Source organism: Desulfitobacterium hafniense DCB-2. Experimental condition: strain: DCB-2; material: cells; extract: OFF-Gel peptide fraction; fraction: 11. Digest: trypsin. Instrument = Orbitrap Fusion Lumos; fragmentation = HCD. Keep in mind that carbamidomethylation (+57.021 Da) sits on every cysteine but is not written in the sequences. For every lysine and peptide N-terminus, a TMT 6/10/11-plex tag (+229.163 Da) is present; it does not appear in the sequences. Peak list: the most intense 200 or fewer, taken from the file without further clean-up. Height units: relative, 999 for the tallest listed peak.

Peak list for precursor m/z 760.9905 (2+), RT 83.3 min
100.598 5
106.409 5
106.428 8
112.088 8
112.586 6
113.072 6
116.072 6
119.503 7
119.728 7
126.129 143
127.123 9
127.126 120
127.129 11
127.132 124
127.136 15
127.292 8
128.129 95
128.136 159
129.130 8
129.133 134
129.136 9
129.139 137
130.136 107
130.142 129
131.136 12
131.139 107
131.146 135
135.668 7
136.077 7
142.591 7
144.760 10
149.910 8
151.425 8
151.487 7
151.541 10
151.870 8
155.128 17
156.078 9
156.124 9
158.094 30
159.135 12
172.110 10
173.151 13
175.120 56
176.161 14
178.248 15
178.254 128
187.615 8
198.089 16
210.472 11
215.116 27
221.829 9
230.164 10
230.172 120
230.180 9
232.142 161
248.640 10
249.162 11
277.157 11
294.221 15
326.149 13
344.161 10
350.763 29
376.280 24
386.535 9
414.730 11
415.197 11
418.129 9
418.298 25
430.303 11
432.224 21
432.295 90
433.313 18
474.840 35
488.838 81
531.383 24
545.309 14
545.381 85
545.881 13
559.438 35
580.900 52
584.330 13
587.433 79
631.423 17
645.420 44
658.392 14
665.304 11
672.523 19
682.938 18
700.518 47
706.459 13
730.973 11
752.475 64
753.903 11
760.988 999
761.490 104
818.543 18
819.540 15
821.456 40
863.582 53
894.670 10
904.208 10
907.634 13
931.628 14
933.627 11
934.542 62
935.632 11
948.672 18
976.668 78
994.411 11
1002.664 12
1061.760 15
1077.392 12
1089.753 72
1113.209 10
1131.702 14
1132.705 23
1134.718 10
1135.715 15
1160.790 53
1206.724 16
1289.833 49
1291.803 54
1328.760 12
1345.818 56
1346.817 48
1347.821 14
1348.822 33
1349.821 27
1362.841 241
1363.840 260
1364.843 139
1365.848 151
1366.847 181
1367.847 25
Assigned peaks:
  175.12 y1
  232.14 y2
  432.22 y4
  545.31 y5
  658.39 y6
  821.46 y7
  934.54 y8
  587.43 b1
  700.52 b2
  863.58 b3
  976.67 b4
  488.84 b4++
  1089.75 b5
  545.38 b5++
  1160.79 b6
  580.90 b6++
  1289.83 b7
  645.42 b7++
  158.09 y1-NH3
  215.12 y2-NH3
  344.16 y3-NH3
  415.20 y4-NH3
  559.44 a1
  672.52 a2
  948.67 a4
  1061.76 a5
  752.48 parent-NH3++
  760.99 parent++
  112.09 Imm-R-NH3
  136.08 Imm-Y
  230.17 intact tag
  126.13 tag reporter
  127.12 tag reporter
  127.13 tag reporter
  127.13 tag reporter
  127.13 tag reporter
  127.14 tag reporter
  128.13 tag reporter
  128.14 tag reporter
  129.13 tag reporter
  129.13 tag reporter
  129.14 tag reporter
  129.14 tag reporter
  130.14 tag reporter
  130.14 tag reporter
  131.14 tag reporter
  131.14 tag reporter
  131.15 tag reporter
  545.88 b5++ 13C
  761.49 parent++ 13C
What it could be: {"KIYLLAEGR": "99%"}
Modifications: only the fixed ones
Theoretical neutral mass: 1519.9492 Da
Mass error: +11.3 ppm
Bonds covered: 8 of 8
Organism: Desulfitobacterium hafniense
Observed mass: 1519.966 Da
Order not fixed by the main ion series: none